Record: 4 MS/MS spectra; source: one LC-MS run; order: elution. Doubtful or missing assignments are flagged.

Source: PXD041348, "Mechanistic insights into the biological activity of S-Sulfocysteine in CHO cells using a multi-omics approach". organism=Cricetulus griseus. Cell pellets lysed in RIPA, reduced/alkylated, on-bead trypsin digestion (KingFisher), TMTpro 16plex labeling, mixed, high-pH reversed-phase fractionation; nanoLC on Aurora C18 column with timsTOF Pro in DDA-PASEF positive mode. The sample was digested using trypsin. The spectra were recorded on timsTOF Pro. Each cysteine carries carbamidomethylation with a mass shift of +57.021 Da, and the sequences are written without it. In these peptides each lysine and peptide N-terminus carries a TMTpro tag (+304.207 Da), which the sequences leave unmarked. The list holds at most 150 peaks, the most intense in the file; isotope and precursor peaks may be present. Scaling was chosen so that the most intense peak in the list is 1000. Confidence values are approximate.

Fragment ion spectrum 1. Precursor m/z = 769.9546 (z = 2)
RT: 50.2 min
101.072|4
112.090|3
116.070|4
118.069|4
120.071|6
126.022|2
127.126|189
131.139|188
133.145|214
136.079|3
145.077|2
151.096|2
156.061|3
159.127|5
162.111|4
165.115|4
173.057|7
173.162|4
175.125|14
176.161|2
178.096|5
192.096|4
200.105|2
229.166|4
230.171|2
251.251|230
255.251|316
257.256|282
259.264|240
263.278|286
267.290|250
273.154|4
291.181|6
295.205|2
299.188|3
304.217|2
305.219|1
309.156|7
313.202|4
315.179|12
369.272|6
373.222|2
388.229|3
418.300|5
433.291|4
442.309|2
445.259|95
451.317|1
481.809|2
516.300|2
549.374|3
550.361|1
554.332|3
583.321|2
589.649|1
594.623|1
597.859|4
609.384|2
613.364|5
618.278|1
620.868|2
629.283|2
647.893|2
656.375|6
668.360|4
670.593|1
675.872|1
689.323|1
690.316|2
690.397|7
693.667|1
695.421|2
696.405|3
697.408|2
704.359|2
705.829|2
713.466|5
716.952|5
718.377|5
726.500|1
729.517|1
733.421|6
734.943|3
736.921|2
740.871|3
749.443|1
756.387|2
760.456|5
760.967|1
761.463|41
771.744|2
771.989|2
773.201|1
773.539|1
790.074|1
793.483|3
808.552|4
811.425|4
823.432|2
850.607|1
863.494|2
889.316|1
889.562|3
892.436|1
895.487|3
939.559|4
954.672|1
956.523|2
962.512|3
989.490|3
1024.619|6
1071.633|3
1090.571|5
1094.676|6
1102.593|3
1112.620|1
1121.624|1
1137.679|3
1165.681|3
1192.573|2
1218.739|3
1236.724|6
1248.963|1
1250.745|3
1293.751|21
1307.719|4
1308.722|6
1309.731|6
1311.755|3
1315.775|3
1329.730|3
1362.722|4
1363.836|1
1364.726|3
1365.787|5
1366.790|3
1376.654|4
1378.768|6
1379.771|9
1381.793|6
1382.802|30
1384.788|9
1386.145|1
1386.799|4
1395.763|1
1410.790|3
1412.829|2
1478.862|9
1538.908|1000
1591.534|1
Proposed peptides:
1) IKEDGAAAR 80%
Assigned peaks: 388.23: y4, 445.26: y5 +G, 689.32: y7 +ED, 1121.62: y8 +K, 418.30: b1 +I, 850.61: b2 +K, 1094.68: b4 +ED, 1293.75: b7 +GAA, 760.97: precursor-H2O^2+, 1538.91: precursor, 127.13: tag reporter, 131.14: tag reporter, 133.15: tag reporter

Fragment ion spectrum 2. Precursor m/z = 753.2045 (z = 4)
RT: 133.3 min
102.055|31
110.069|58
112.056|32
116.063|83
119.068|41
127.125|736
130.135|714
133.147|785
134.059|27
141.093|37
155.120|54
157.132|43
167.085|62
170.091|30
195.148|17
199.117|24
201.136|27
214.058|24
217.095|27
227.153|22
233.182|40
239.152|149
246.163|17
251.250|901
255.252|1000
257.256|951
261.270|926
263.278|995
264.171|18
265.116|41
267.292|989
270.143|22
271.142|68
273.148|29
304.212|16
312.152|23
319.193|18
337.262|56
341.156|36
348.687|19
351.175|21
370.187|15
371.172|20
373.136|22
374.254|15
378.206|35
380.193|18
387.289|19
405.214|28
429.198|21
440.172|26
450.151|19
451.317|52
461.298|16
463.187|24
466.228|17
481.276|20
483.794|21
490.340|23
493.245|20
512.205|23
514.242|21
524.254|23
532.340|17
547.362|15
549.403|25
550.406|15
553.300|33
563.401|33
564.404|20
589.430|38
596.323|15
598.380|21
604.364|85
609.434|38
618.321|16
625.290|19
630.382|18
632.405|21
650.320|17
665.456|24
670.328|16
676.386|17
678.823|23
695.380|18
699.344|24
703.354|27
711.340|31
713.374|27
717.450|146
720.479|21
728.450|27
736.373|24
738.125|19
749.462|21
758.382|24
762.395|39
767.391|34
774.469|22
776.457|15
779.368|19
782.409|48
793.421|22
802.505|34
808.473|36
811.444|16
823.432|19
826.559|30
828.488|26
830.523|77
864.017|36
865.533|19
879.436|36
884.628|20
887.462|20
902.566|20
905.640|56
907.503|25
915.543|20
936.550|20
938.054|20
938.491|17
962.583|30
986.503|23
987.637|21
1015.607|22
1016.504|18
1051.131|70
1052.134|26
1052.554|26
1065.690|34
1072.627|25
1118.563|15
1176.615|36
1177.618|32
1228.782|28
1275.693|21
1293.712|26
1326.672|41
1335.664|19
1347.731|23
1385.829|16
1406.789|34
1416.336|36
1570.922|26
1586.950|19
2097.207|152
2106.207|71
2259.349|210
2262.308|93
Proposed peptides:
1) GLELANGIKVLLISDPTTDK 25%
Assigned peaks: 451.32: y1 +K, 1293.71: y9, 1406.79: y10 +L, 604.36: b3 +GLE, 717.45: b4 +L, 1072.63: b8, 802.51: b10^2+ +KV, 1275.69: y9-H2O, 695.38: y10-NH3^2+, 1586.95: b10-NH3, 102.06: Imm-E, 127.13: tag reporter, 130.14: tag reporter, 133.15: tag reporter

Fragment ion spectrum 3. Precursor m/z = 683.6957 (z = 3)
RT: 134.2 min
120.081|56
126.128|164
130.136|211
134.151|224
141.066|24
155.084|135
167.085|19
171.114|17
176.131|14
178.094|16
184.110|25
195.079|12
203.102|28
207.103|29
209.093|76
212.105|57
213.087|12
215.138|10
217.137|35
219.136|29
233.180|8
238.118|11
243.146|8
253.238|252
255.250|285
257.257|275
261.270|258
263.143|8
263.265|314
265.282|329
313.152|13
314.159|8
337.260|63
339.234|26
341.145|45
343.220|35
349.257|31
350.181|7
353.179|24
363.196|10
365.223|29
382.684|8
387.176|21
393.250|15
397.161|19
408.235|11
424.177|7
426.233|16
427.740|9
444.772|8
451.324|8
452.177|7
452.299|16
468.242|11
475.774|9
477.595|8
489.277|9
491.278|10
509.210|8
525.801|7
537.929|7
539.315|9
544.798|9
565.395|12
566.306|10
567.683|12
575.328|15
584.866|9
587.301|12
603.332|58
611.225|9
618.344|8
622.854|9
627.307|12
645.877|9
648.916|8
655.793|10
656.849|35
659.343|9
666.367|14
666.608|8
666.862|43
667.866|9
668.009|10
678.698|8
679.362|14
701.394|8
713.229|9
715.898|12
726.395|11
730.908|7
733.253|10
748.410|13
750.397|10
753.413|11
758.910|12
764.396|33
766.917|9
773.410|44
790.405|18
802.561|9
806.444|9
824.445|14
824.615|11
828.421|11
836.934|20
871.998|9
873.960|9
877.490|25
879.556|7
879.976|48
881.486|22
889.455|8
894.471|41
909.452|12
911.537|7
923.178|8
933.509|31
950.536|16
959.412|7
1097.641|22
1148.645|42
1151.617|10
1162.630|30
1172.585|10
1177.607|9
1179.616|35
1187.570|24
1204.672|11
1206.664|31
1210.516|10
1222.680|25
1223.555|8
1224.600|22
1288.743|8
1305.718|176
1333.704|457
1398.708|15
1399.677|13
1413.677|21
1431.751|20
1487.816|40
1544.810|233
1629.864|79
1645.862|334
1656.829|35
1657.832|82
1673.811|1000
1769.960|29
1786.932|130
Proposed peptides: no reliable match

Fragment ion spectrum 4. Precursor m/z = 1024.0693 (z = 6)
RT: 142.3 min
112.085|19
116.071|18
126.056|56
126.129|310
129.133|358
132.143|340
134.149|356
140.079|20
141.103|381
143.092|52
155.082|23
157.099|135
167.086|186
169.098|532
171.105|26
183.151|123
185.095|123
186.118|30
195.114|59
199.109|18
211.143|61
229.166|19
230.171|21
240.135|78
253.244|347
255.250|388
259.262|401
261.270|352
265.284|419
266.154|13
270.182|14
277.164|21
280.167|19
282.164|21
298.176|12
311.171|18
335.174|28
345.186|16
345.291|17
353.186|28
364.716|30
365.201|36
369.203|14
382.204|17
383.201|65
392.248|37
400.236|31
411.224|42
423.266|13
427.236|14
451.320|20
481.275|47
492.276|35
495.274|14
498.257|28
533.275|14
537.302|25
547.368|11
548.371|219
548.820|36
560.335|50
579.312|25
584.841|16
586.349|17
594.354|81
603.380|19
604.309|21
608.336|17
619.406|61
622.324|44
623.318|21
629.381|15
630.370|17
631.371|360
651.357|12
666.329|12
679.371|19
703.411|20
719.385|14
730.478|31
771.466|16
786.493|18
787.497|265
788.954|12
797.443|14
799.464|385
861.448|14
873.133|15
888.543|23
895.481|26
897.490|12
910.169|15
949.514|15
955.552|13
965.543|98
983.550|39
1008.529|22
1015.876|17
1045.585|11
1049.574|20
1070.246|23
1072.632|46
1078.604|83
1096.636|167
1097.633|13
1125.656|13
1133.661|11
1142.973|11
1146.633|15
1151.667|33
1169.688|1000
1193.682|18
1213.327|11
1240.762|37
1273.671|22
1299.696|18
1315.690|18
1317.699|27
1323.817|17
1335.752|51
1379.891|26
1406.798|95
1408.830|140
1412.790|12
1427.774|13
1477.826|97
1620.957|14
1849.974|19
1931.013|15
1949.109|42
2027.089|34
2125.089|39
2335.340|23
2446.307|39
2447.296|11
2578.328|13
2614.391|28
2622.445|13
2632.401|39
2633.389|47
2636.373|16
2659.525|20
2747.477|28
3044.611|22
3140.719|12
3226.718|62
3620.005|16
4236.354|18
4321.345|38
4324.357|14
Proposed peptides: not identified